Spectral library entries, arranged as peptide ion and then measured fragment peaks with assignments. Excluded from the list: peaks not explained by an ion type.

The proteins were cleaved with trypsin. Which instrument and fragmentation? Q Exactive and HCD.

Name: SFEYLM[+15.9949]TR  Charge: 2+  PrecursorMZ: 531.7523
ion 120.0808: 19 [imm(F)]
ion 136.0755: 100 [imm(Y)]
ion 175.1183: 16 [y1]
ion 207.1124: 85 [a2]
ion 235.1067: 19 [b2]
ion 423.1996: 6 [y3]
ion 472.2867: 6 [y4-CH4SO]
ion 536.2843: 7 [y4]
ion 635.3516: 15 [y5-CH4SO]
ion 699.3504: 10 [y5]
ion 764.3922: 23 [y6-CH4SO]
ion 828.3907: 11 [y6]
P(correct): 99%